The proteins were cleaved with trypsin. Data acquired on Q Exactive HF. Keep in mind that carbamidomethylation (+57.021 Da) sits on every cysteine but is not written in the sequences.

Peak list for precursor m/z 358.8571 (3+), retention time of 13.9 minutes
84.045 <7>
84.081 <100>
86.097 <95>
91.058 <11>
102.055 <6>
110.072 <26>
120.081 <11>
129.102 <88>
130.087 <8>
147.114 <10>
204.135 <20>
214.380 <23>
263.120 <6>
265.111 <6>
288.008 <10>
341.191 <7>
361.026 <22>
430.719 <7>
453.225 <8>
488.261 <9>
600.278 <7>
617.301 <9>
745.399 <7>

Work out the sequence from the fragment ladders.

With a charge of 3+, the precursor at m/z 358.8571 amounts to 1073.549 Da as a neutral molecule.

y ions read from the C-terminal end; the starting point is water plus a proton (19.018):
y1 147.114: +128.096 = K
y2 204.135: +57.021 = G
y3 341.191: +137.056 = H
y4 488.261: +147.070 = F
y5 617.301: +129.040 = E
y6 745.399: +128.098 = K
MH+ exceeds the last y ion by 329.16, corresponding to a stretch that the mass alone does not identify

These singly charged ions give only part of the sequence: <329.16>KEFHGK.

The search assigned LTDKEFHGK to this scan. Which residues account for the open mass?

- LTD: calculated 329.159, observed 329.16
The peptide's calculated mass is 1073.551 Da.

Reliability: confident, 99%
Fragment assignments: 147.11 y1; 204.14 y2; 341.19 y3; 488.26 y4; 617.30 y5; 745.40 y6; 430.72 y7++; 129.10 y1-H2O; 130.09 y1-NH3; 600.28 y5-NH3; 84.05 immonium E-H2O; 84.08 immonium K-NH3; 86.10 immonium L/I; 102.06 immonium E; 110.07 immonium H; 120.08 immonium F